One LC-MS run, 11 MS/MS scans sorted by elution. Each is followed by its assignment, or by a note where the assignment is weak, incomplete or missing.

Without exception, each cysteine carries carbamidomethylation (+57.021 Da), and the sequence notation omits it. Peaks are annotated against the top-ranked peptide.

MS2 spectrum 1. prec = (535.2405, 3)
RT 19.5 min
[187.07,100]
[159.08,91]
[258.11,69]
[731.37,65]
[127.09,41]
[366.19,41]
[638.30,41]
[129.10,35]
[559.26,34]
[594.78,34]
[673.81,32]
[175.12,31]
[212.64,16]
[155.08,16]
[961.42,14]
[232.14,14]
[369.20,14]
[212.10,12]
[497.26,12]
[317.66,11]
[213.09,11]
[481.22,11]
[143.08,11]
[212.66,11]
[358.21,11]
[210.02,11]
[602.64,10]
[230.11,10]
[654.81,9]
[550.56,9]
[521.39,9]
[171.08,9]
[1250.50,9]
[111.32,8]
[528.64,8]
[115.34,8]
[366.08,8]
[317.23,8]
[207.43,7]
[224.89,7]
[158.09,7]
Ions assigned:
- b2, 187.07
- a2, 159.08
- b3, 258.11
- y6, 731.37
- y6++, 366.19
- y12++, 638.30
- y10++, 559.26
- y11++, 594.78
- y13++, 673.81
- y1, 175.12
- y8, 961.42
- y2, 232.14
- y3, 369.20
- y4, 497.26
- y5++, 317.66
- internal-DP, 213.09
- y8++, 481.22
- internal-AA, 143.08
- a3, 230.11
- y1-NH3, 158.09
Interpretation: DAAASAGVDDPHQHGR
How sure: fairly confident, 90%
Calculated monoisotopic mass: 1602.7135 Da
Source protein: Cartilage acidic protein 1 (CRTAC1, Q9NQ79)
Location: 278-293
Order not fixed by the main ion series: D1-A2, G7-V8

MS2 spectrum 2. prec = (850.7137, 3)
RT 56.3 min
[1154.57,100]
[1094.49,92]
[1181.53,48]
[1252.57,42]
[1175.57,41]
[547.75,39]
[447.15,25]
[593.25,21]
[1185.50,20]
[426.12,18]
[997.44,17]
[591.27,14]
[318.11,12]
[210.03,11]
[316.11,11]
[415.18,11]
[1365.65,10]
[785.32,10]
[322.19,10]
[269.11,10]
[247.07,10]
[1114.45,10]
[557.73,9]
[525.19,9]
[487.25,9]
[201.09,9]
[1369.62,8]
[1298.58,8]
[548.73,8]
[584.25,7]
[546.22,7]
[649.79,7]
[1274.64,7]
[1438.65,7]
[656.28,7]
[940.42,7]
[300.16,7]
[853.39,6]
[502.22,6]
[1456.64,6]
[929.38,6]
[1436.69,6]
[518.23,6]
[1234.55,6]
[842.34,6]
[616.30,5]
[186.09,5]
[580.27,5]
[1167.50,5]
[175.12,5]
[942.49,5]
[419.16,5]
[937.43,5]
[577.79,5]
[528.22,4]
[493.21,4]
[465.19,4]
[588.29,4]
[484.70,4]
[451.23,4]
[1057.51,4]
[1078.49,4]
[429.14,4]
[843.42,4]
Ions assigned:
- y9, 1094.49
- y10, 1181.53
- y11, 1252.57
- y9++, 547.75
- b13++, 593.25
- b13, 1185.50
- y8, 997.44
- y10++, 591.27
- y12, 1365.65
- b8, 785.32
- y2, 322.19
- b2, 269.11
- b12, 1114.45
- b12++, 557.73
- internal-AE, 201.09
- b15, 1369.62
- b14, 1298.58
- b12-H2O++, 548.73
- b13-H2O++, 584.25
- b14++, 649.79
- b16-H2O, 1438.65
- b7, 656.28
- y7, 940.42
- y6, 853.39
- b16, 1456.64
- b10, 929.38
- y13, 1436.69
- y11-H2O, 1234.55
- b9, 842.34
- internal-GQ, 186.09
- y4, 580.27
- b13-H2O, 1167.50
- y1, 175.12
- b5, 528.22
- b10++, 465.19
- b11-H2O++, 484.70
- y3, 451.23
Interpretation: MHTSAGAEGSGQALASPGSCLEEFR
How sure: confident, 99%
Calculated monoisotopic mass: 2549.1275 Da
Order not fixed by the main ion series: M1-H2, T3-A5, G6-A7, G11-Q12, C20-L21

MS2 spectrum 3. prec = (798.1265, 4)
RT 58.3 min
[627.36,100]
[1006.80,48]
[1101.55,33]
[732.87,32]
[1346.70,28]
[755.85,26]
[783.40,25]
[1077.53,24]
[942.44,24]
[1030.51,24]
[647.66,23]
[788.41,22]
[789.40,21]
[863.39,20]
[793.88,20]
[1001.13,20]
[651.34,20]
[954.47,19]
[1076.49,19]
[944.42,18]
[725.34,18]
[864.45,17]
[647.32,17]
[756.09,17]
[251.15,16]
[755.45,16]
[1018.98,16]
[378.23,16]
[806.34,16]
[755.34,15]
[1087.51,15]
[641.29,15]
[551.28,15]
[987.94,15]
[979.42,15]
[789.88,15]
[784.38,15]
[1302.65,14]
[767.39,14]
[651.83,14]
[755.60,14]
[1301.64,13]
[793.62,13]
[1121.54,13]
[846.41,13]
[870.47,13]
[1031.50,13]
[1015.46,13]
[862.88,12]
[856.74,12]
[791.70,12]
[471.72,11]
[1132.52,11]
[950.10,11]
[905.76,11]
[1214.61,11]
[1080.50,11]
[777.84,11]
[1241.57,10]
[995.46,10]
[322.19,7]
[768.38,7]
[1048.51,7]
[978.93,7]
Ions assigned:
- y5, 627.36
- y25+++, 1006.80
- y9, 1101.55
- y12++, 732.87
- y25++++ 2nd isotope, 755.85
- y8, 1030.51
- y13++, 789.40
- b15++ isotope, 863.39
- y11++, 651.34
- y16++, 954.47
- b16++, 944.42
- y18+++, 725.34
- y25++++ 3rd isotope, 756.09
- y6, 755.45
- y17++, 1018.98
- y6++, 378.23
- b14++, 806.34
- y25++++, 755.34
- y18++, 1087.51
- b11++, 641.29
- y9++, 551.28
- b17++, 987.94
- b17-NH3++, 979.42
- y11 isotope, 1302.65
- y25++++ isotope, 755.60
- y11, 1301.64
- p-NH3++++, 793.62
- y14++, 846.41
- y7, 870.47
- b9, 1015.46
- b15++, 862.88
- y21+++, 856.74
- y22+++, 905.76
- y10, 1214.61
- b17-H2O++, 978.93
Interpretation: GIGDMFHEKHESENLYSIACDKPQQVR picked at isotope +1
How sure: fairly confident, 90%
Calculated monoisotopic mass: 3187.4815 Da
Source protein: Collagen alpha-2(VI) chain (COL6A2, P12110)
Location: 758-784
Order not fixed by the main ion series: G1-I2, G3-M5, H7-K9, S12-E13, P23-R27

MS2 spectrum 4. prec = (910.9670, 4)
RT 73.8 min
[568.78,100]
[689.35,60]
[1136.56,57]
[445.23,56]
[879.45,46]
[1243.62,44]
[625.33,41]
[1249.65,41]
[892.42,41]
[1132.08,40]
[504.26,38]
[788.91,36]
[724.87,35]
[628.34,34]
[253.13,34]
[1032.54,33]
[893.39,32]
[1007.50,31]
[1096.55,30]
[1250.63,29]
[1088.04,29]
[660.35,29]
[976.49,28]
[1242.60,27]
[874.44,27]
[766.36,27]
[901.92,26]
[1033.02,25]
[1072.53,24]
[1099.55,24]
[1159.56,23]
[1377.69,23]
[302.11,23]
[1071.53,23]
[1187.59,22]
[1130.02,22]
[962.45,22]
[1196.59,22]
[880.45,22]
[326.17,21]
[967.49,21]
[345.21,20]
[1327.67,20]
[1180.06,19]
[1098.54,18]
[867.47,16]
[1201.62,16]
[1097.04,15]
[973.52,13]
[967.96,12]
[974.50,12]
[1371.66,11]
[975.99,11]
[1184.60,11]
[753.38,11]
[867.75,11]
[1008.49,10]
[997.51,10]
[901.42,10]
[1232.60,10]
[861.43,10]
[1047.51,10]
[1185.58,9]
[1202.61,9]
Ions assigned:
- b9++, 568.78
- b11++, 689.35
- b9, 1136.56
- y4, 445.23
- b7, 879.45
- b10++, 625.33
- b10, 1249.65
- y20++, 1132.08
- b8++, 504.26
- b13++, 788.91
- b12++, 724.87
- y18++, 1032.54
- b8, 1007.50
- y19++, 1096.55
- y19-NH3++, 1088.04
- y6, 660.35
- y17++ isotope, 976.49
- y8, 874.44
- b6, 766.36
- y10-NH3 isotope, 1072.53
- b11, 1377.69
- y10-NH3, 1071.53
- y21-NH3++, 1187.59
- internal-PDL, 326.17
- y17-NH3++, 967.49
- y11, 1201.62
- y9, 973.52
- y17++, 975.99
- y11-NH3, 1184.60
- b10-NH3, 1232.60
- b7-H2O, 861.43
Interpretation: KLHEEEIQELQAQIQEQHVQIDVDVSKPDLT picked at isotope +1
How sure: fairly confident, 90%
Calculated monoisotopic mass: 3638.8428 Da
Source protein: Vimentin (VIM, P08670)
Location: 236-266
Order not fixed by the main ion series: K1-E6, Q15-Q20, I21-D22, D24-V25, S26-K27, P28-T31

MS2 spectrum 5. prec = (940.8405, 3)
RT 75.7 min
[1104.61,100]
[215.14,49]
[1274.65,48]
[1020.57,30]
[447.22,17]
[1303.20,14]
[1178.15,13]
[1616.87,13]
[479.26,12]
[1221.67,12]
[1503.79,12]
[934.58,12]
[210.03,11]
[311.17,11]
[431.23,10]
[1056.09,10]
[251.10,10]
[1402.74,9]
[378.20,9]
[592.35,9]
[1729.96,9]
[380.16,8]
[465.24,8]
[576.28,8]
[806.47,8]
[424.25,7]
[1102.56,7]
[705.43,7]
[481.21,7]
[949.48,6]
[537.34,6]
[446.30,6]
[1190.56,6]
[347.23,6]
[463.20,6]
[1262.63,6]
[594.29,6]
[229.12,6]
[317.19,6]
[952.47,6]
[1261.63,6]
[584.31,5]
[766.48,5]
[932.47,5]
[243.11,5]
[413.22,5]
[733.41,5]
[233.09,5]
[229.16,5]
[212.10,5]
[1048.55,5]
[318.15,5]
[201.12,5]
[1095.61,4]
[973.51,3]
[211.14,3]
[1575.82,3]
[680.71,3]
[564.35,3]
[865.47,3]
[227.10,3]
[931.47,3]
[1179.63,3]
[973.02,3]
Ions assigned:
- y21++, 1104.61
- b2, 215.14
- y12, 1274.65
- y19++, 1020.57
- b4-H2O, 447.22
- y24++, 1303.20
- y22++, 1178.15
- y15, 1616.87
- internal-PAPNV, 479.26
- y23++, 1221.67
- y14, 1503.79
- internal-PNV, 311.17
- y20++, 1056.09
- internal-YS, 251.10
- y13, 1402.74
- b3, 378.20
- internal-PAPNVI, 592.35
- y16, 1729.96
- b4, 465.24
- internal-PNVI, 424.25
- y9, 949.48
- internal-PNVIL, 537.34
- y4, 446.30
- y3, 347.23
- b5-H2O, 594.29
- internal-EV, 229.12
- y9-NH3, 932.47
- internal-FPAP, 413.22
- y7, 733.41
- internal-YS-H2O, 233.09
- y2-NH3, 229.16
- internal-PN, 212.10
- y10, 1048.55
- internal-VT, 201.12
- y21-H2O++, 1095.61
- y16++, 865.47
- internal-PE, 227.10
- y9-H2O, 931.47
Interpretation: TIYSFPAPNVILTKPEVSEGTEVTVK picked at isotope +1
How sure: fairly confident, 90%
Calculated monoisotopic mass: 2818.5004 Da
Source protein: Intercellular adhesion molecule 1 (ICAM1, P05362)
Location: 306-331
Order not fixed by the main ion series: T1-I2, P8-V10, P15-E16, S18-E19, G20-E22, T24-K26

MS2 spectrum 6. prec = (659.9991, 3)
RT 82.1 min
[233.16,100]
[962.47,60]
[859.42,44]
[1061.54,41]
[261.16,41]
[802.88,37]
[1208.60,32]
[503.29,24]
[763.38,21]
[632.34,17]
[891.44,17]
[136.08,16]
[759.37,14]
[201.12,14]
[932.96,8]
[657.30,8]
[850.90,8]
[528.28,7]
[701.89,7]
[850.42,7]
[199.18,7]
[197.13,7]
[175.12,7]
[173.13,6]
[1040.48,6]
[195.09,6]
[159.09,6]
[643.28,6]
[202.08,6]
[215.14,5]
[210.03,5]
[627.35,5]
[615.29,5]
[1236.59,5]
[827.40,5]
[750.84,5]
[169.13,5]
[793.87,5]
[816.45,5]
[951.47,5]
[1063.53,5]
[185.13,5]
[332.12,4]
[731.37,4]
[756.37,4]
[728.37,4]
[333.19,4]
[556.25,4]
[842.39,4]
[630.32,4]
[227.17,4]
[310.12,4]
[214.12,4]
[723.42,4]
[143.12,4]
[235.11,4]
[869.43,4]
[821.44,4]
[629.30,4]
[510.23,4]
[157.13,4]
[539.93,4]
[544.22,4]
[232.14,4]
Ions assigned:
- a2, 233.16
- y9, 962.47
- y16++, 859.42
- y10, 1061.54
- b2, 261.16
- y15++, 802.88
- y11, 1208.60
- y5, 503.29
- y7, 763.38
- y6, 632.34
- y8, 891.44
- y14++, 759.37
- internal-LS, 201.12
- y17++, 932.96
- y16-NH3++, 850.90
- y16-H2O++, 850.42
- y1, 175.12
- internal-LS-CO, 173.13
- internal-GH, 195.09
- y14-NH3++, 750.84
- y15-H2O++, 793.87
- y3, 333.19
- internal-N[Deamidated]GH, 310.12
Interpretation: LFLSN[Deamidated]GHFVAQMEGLGTR
How sure: confident, 99%
Calculated monoisotopic mass: 1976.9778 Da
Source protein: Laminin subunit alpha-5 (LAMA5, O15230)
Location: 3394-3411
Order not fixed by the main ion series: N5-H7, G14-L15, G16-T17

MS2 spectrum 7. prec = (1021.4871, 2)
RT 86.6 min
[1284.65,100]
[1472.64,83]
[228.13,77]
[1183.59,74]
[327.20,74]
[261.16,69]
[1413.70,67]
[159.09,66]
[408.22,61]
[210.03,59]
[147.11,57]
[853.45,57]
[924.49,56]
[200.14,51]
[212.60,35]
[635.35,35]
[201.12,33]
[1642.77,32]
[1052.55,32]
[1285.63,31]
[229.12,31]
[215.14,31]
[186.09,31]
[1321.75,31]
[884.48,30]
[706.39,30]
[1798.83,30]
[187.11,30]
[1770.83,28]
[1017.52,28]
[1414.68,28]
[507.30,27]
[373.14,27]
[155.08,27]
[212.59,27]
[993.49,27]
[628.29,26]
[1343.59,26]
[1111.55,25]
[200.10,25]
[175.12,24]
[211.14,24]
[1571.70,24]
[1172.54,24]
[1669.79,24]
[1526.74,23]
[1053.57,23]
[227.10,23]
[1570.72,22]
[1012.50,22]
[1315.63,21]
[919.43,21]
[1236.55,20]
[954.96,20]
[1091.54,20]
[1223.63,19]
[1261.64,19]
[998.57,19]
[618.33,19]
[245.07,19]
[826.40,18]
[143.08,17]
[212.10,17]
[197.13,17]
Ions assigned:
- y11, 1284.65
- y10, 1183.59
- y2, 261.16
- y12, 1413.70
- y3, 408.22
- y1, 147.11
- y7, 853.45
- y8, 924.49
- y5, 635.35
- y9, 1052.55
- y6, 706.39
- y15, 1770.83
- y4, 507.30
- internal-QED, 373.14
- b6, 628.29
- y13, 1526.74
- y5-NH3, 618.33
- b2, 143.08
Interpretation: AAQEDLETMQAFAQVFNK picked at isotope +1
How sure: fairly confident, 90%
Calculated monoisotopic mass: 2039.9622 Da
Source protein: eIF5-mimic protein 2 (BZW1, Q7L1Q6)
Location: 99-116
Order not fixed by the main ion series: E4-D5

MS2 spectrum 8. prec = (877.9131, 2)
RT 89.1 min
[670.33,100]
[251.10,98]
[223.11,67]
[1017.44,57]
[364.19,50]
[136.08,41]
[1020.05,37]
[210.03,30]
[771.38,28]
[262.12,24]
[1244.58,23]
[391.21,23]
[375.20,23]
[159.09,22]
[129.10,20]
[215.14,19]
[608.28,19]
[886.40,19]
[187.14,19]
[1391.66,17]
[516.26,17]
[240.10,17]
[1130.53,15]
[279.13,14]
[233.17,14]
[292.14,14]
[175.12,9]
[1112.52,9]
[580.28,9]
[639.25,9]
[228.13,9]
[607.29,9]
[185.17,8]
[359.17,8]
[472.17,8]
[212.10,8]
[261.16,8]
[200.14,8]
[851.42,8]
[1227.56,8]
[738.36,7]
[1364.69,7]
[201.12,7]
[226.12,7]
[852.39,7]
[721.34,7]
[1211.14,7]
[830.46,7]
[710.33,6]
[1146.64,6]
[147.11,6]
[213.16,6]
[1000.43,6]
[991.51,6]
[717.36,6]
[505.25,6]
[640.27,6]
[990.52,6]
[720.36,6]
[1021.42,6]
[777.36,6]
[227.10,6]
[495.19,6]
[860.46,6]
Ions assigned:
- y6, 670.33
- b2, 251.10
- a2, 223.11
- y9, 1017.44
- b3, 364.19
- imm. Y, 136.08
- y7, 771.38
- y2-H2O, 262.12
- y11, 1244.58
- internal-PGHV, 391.21
- internal-LFN, 375.20
- b5-NH3, 608.28
- y8, 886.40
- y12, 1391.66
- y4, 516.26
- y10, 1130.53
- internal-LF-CO, 233.17
- internal-PGH, 292.14
- y10-H2O, 1112.52
- internal-NI, 228.13
- b5-H2O, 607.29
- internal-LF, 261.16
- internal-NI-CO, 200.14
- b7-H2O, 851.42
- y11-NH3, 1227.56
- b13++, 738.36
- b7-NH3, 852.39
- b6-NH3, 721.34
- y9-NH3, 1000.43
- internal-PGHVN, 505.25
- b6-H2O, 720.36
Interpretation: SYLFNIMDTPGHVNF
How sure: confident, 99%
Calculated monoisotopic mass: 1753.8134 Da
Source protein: 116 kDa U5 small nuclear ribonucleoprotein component (EFTUD2, Q15029)
Location: 197-211
Order not fixed by the main ion series: S1-Y2, P10-G11, H12-V13, N14-F15

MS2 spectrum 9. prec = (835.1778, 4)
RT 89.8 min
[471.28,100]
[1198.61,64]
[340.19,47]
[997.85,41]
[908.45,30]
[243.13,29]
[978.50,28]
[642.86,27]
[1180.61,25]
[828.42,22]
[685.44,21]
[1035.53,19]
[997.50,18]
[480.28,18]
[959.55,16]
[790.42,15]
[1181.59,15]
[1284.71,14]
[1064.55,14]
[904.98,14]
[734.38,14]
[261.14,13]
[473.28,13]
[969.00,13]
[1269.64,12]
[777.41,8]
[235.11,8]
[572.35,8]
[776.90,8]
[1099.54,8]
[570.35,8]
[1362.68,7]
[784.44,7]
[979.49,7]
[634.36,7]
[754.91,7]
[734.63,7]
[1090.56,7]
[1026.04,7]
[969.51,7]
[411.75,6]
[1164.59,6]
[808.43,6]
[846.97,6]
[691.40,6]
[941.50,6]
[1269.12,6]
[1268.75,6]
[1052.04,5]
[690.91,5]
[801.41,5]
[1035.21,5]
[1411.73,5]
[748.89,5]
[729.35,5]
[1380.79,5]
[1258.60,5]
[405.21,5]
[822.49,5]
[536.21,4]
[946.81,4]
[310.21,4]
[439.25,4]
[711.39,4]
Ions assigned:
- y23+++, 908.45
- y25+++, 978.50
- y11++, 642.86
- y6, 685.44
- y26+++, 997.50
- y8++, 480.28
- y8, 959.55
- y14++, 790.42
- y11, 1284.71
- y4, 473.28
- y17++, 969.00
- b2, 235.11
- y5, 572.35
- y11-NH3++, 634.36
- y13++, 754.91
- y7++, 411.75
- y15++, 846.97
- y22++, 1269.12
- y27+++, 1035.21
- b22++, 1258.60
- b4, 405.21
- y7, 822.49
- y12++, 711.39
Interpretation: FSLGPIWDDKELEDLASHPLDHHLVQLGR
How sure: confident, 99%
Calculated monoisotopic mass: 3336.6891 Da
Source protein: Collagen alpha-6(VI) chain (COL6A6, A6NMZ7)
Location: 2118-2146
Order not fixed by the main ion series: F1-S2, P5-I6, D8-L12, E13-D14, P19-D21, Q26-R29

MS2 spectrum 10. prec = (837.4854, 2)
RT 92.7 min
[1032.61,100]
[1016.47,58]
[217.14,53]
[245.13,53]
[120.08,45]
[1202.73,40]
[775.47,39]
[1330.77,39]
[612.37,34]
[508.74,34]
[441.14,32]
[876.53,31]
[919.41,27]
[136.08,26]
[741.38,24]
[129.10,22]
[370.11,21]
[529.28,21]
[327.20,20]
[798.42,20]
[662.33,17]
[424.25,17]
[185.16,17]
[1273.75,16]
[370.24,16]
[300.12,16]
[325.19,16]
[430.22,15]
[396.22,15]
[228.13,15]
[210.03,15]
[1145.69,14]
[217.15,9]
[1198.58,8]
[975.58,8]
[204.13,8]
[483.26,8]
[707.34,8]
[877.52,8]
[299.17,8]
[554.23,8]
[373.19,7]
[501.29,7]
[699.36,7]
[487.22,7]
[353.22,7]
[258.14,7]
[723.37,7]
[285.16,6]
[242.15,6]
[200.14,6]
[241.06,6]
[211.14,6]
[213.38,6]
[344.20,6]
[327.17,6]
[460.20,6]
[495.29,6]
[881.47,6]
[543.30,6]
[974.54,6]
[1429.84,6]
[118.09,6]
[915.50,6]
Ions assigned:
- y10, 1032.61
- a2, 217.14
- b2, 245.13
- imm. F, 120.08
- y7, 775.47
- y14, 1330.77
- y8, 876.53
- y1-H2O, 129.10
- b6, 529.28
- internal-GIGV, 327.20
- y13, 1273.75
- internal-VGA, 228.13
- y11, 1145.69
- y9, 975.58
- internal-GAGI, 299.17
- a6, 501.29
- internal-GVT, 258.14
- internal-VGAG, 285.16
- internal-AGI, 242.15
- b3, 344.20
- y15, 1429.84
Interpretation: MLVGAGIGVTPFASILK
How sure: confident, 99%
Calculated monoisotopic mass: 1672.9586 Da
Source protein: NADPH oxidase 2 (CYBB, P04839)
Location: 405-421
Order not fixed by the main ion series: M1-L2, A5-G6, P11-K17

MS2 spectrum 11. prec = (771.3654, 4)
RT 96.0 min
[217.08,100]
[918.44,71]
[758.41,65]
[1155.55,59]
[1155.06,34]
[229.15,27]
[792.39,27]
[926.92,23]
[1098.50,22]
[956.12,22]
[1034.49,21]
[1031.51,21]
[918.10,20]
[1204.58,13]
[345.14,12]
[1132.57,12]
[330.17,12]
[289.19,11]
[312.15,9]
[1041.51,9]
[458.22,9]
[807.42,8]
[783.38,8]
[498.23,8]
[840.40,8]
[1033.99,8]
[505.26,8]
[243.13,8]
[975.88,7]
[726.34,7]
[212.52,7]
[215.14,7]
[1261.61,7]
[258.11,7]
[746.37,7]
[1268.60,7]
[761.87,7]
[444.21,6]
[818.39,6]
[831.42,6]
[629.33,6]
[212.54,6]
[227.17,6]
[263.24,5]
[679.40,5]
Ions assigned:
- b2, 217.08
- y9, 918.44
- y8, 758.41
- y21++ isotope, 1155.55
- y21++, 1155.06
- y17++, 926.92
- y20++, 1098.50
- y19++ isotope, 1034.49
- y10, 1031.51
- y25+++, 918.10
- y22++, 1204.58
- internal-SEQ, 345.14
- y11, 1132.57
- b3, 330.17
- y3, 289.19
- b3-H2O, 312.15
- internal-LSEQ, 458.22
- y19++, 1033.99
- y5, 505.26
- internal-EL, 243.13
- internal-TL, 215.14
- y12, 1261.61
- internal-EQ, 258.11
- y23++, 1268.60
- internal-SEQV, 444.21
Interpretation: SELSEQVLETLHDAMHETLCPGVTDAAK picked at isotope +1
How sure: leaning, 80%
Not ruled out: SELSEQ[Deamidated]VLETLHDAMHETLCPGVTDAAK, doubtful, 10%
Source protein: Collagen alpha-3(VI) chain (COL6A3, P12111)
Location: 1806-1833

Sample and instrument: Sample species: Homo sapiens. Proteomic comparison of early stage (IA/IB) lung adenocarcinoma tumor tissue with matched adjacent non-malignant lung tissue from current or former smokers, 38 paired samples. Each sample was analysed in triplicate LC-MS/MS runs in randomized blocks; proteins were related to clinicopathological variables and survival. Conditions of this sample: material: lung tissue; clinical group: lung adenocarcinoma tumor; method: nanoLC-MS/MS, Q Exactive Plus, data-dependent, label-free. Peptide fragmentation: HCD.